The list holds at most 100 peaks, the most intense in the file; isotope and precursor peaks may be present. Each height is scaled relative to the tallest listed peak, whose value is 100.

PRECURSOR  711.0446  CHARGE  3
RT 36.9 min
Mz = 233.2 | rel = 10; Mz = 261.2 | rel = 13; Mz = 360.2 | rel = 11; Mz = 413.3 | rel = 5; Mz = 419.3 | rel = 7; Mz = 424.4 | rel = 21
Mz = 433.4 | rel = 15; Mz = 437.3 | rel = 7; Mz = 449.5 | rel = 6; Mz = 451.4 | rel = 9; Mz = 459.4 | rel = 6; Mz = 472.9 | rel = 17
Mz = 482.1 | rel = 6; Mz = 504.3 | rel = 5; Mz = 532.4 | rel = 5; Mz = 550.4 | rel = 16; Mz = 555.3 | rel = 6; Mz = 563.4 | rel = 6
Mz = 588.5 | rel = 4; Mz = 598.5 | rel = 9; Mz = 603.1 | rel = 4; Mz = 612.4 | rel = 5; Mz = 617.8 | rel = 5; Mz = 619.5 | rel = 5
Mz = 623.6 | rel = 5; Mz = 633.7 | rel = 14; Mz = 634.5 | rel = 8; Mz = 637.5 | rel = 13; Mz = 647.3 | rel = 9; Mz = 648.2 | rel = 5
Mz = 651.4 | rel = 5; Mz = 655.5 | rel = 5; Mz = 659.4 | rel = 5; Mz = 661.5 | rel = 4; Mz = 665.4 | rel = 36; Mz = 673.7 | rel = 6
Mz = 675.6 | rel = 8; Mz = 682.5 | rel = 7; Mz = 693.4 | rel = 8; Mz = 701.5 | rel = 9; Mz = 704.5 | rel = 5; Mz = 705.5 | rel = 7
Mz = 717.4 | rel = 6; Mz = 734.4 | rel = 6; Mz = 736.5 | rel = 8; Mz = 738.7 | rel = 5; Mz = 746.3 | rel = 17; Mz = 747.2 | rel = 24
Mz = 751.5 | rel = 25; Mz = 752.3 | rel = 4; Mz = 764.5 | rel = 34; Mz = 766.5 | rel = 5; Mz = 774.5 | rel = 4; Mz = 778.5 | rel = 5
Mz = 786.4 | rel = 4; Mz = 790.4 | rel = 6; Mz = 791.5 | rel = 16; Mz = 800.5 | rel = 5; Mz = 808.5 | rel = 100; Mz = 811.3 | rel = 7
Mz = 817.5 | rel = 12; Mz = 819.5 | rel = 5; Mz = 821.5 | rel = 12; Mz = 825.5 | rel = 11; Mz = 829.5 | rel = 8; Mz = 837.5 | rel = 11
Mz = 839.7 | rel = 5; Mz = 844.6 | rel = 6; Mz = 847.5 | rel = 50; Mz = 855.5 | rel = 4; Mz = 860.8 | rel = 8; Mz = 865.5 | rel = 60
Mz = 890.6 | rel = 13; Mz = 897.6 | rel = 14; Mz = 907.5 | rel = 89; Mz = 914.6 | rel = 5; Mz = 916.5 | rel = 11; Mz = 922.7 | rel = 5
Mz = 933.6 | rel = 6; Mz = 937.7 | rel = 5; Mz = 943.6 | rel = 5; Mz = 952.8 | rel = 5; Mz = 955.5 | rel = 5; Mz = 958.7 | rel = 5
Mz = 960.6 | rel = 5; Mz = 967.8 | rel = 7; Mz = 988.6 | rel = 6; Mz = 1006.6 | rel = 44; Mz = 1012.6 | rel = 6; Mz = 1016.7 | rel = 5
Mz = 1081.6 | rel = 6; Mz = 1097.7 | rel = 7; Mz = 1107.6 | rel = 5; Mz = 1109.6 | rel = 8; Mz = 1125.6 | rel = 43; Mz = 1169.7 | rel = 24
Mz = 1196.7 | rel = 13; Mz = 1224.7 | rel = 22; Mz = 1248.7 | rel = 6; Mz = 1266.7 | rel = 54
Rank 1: HGELLDVTPYVVGNSVYLR, probability 99%
PTMs: none | Formula: C97H151N25O29 | Calculated mass: 2130.1110 Da | Error: +0.5 ppm | Explained intensity: 60% | Bond coverage: 12 of 18 | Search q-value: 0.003 | Peptide ends: one end was not made by the enzyme | Residues whose order the peaks leave open: H1-L4, L5-D6, S15-V16, L18-R19
Fragment matches: {"451.4": "y_3", "637.5": "y_5", "751.5": "y_6", "808.5": "y_7", "907.5": "y_8", "1006.6": "y_9", "1169.7": "y_10", "1266.7": "y_11", "633.7": "y_11^2+", "437.3": "b_4", "665.4": "b_6", "764.5": "b_7", "865.5": "b_8", "433.4": "b_8^2+", "1125.6": "b_10", "563.4": "b_10^2+", "1224.7": "b_11", "922.7": "b_17^2+", "790.4": "y_7-H2O", "890.6": "y_8-NH3", "419.3": "b_4-H2O", "647.3": "b_6-H2O", "746.3": "b_7-H2O", "847.5": "b_8-H2O", "472.9": "b_9-H2O^2+", "1107.6": "b_10-H2O", "837.5": "a_8", "550.4": "y_4 or b_5", "648.2": "b_6-H2O isotope", "752.3": "y_6 isotope"}

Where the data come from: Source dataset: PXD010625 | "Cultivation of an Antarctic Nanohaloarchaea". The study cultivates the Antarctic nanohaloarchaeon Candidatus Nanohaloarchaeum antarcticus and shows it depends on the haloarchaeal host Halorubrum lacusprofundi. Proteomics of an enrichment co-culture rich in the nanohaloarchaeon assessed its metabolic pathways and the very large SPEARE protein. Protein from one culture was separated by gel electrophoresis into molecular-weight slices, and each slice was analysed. Experimental condition: run type: fraction series; organism: Candidatus Nanohaloarchaeum antarcticus with Halorubrum lacusprofundi (enrichment co-culture); material: cells (whole cell protein extract); extract: SDS-PAGE gel slice, in-gel trypsin digest; fraction: gel slice below 52 kDa. Cleavage enzyme: trypsin. The spectra were recorded on Orbitrap Fusion Lumos. Low-resolution MS/MS; allow 0.5 m/z on fragment masses.